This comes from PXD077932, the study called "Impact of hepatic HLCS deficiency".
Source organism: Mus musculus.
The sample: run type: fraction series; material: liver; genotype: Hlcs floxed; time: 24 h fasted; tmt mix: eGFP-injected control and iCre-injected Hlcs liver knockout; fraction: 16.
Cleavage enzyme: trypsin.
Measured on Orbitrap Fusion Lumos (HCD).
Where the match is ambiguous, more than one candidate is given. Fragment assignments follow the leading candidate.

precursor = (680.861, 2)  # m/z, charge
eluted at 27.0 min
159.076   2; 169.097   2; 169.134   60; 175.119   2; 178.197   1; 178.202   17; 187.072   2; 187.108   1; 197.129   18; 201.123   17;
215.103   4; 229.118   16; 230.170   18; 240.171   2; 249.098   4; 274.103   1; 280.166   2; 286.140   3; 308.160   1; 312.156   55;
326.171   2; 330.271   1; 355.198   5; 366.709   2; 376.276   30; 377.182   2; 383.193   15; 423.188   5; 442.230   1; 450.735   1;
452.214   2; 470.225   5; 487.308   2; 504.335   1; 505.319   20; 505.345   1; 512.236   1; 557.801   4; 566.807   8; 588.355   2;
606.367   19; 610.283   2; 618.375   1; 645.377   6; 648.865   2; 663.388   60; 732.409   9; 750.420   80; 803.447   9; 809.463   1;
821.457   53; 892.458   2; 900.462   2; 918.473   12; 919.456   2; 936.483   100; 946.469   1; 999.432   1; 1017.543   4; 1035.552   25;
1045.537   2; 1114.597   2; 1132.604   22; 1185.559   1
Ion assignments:
mz,ion
159.08,internal AS
169.13,internal PV-28
187.07,internal DA
187.11,internal VD-28
197.13,internal PV
201.12,a2
215.10,internal VD
229.12,b2
230.17,intact tag
274.10,internal DAS
286.14,internal VDA
308.16,b3-18
312.16,internal PVD
326.17,b3
366.71,y5-18(2+)
376.28,y1
383.19,internal PVDA
470.23,internal PVDAS
487.31,y2-18
505.32,y2
557.80,y9-18(2+)
566.81,y9(2+)
588.36,y3-18
606.37,y3
645.38,y4-18
663.39,y4
732.41,y5-18
750.42,y5
803.45,y6-18
821.46,y6
918.47,y7-18
919.46,y7-17
936.48,y7
1017.54,y8-18
1035.55,y8
1114.60,y9-18
1132.60,y9
Proposed sequence: VEPVDASGTEK(tmt) 99%
PTMs: a TMT 6/10/11-plex tag on K11
Chemical formula: C55[13C]4H98N13[15N]O22
Theoretical neutral mass: 1359.7085 Da
Intensity explained: 91%
Bond coverage: 9 of 10
Protein match: 4-trimethylaminobutyraldehyde dehydrogenase (Aldh9a1, Q9JLJ2)
Protein's organism: Mus musculus
Order not fixed by the main ion series: V1-E2